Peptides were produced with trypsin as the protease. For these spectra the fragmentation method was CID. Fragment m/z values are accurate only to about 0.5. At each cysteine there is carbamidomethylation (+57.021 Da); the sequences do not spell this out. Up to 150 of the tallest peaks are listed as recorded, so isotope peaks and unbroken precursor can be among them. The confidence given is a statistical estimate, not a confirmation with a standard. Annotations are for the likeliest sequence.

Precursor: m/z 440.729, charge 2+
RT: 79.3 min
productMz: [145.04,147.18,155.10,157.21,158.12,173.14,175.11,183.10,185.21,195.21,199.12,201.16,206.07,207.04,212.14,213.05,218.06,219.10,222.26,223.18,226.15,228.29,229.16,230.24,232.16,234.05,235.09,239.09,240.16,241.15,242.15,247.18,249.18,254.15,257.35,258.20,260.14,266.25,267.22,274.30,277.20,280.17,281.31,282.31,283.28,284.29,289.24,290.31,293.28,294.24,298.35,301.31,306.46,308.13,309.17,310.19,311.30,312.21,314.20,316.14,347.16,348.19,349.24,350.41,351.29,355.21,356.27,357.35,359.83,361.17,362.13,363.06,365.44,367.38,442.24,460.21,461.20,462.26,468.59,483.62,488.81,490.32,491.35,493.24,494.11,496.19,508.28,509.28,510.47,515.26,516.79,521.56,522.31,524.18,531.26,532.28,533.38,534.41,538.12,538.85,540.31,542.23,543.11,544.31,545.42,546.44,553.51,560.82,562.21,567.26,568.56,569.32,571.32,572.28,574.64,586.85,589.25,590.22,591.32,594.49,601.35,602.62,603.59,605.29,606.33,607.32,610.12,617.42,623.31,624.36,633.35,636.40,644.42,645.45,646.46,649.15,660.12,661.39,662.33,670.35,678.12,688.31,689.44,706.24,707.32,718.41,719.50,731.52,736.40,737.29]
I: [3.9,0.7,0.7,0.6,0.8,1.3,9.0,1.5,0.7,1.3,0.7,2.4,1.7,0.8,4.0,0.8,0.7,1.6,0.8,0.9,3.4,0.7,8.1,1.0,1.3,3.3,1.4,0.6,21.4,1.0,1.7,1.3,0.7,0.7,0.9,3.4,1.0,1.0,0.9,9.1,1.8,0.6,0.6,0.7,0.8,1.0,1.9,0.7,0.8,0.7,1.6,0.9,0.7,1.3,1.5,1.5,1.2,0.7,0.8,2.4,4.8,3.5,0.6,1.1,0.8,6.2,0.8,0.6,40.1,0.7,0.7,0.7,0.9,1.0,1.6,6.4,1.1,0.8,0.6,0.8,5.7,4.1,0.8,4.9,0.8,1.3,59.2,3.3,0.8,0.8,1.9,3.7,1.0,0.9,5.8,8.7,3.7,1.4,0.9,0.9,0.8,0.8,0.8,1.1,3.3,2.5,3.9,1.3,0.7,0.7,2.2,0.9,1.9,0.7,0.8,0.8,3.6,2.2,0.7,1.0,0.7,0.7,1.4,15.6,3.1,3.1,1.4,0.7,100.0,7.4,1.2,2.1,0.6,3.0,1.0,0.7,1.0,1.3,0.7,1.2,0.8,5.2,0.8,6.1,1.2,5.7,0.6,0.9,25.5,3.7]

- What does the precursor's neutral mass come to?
  Evaluating 2 × (m/z − 1.00728) gives 879.443 Da.

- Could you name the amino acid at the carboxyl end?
  Arginine (R).

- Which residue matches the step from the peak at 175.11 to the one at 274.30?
  The peaks are 99.19 apart, matching valine (V) with residue mass 99.07.

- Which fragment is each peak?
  {"175.11": "y1 +R", "274.30": "y2 +V", "508.28": "y4 +SF", "623.31": "y5 +D", "736.40": "y6 +L", "145.04": "b2 +GS", "258.20": "b3 +L", "460.21": "b5 +DS", "607.32": "b6 +F", "706.24": "b7 +V", "490.32": "y4-H2O", "605.29": "y5-H2O", "718.41": "y6-H2O", "359.83": "y6-H2O^2", "240.16": "b3-H2O", "355.21": "b4-H2O", "589.25": "b6-H2O", "688.31": "b7-H2O", "356.27": "b4-H2O+i", "461.20": "b5+i", "491.35": "y4-H2O+i", "509.28": "y4+i", "624.36": "y5+i", "689.44": "b7-H2O+i", "707.32": "b7+i", "719.50": "y6-H2O+i", "737.29": "y6+i"}

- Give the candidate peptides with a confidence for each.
  GSLDSFVR
Conf.: 99%
Runners-up: none

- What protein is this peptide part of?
  Phosphate-specific transport system accessory protein PhoU (B9G79_13525, A0A1Z3NAQ3, Bdellovibrio bacteriovorus), residues 133 to 140.